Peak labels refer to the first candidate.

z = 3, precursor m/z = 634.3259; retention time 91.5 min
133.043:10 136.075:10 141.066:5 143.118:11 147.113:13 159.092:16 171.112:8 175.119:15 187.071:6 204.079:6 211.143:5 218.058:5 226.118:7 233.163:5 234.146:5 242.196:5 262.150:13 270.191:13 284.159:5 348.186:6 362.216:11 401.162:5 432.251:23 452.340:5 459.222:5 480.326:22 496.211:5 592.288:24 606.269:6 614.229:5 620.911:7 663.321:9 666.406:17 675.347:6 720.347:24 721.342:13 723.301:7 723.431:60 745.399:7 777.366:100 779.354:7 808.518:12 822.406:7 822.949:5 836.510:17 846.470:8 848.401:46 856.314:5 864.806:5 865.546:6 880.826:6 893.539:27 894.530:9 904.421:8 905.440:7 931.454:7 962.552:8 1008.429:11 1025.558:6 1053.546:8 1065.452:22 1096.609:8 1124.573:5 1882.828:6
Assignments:
y(1): 175.12
y(2): 262.15
y(4): 432.25
y(5): 592.29
y(6): 663.32
y(7): 720.35
y(8): 777.37
y(9): 848.40
y(10): 1008.43
y(11): 1065.45
b(2): 270.19
b(4): 480.33
b(5): 666.41
b(6): 723.43
b(6) 2+: 362.22
b(7): 836.51
b(8): 893.54
y(10)-NH3 2+: 496.21
a(2): 242.20
a(7): 808.52
int. GL-CO: 143.12
int. GL: 171.11
int. IP: 211.14
int. GC[+57.0215]: 218.06
C(cam) immonium: 133.04
W immonium: 159.09
Sequences that fit:
#1 RIPIWGLGC[+57.0215]AGGAC[+57.0215]GLSR 0.99
PTMs: carbamidomethylation on C9 and carbamidomethylation on C14
Formula: C81H133N27O22S2
Monoisotopic mass: 1899.9560 Da
Share of listed intensity explained: 68%
Backbone bonds with an ion: 14 of 17
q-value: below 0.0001
Source protein: Terpene family molecule synthase (BATR1942_08880, A0ABM5LY68)
Location: 136-153
Taxon: Bacillus atrophaeus
Observed mass: 1899.956 Da
Stretches of unproven order: R1-I2, P3-I4, G15-L16

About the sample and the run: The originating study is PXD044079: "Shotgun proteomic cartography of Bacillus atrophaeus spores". Sample origin: Bacillus atrophaeus ATCC 9372. Experimental condition: strain: ATCC 9372; material: spores; extract: SDS-PAGE single band, trypsin digest. Enzymatic digestion was performed using trypsin. Tandem mass spectra were obtained on Q Exactive HF.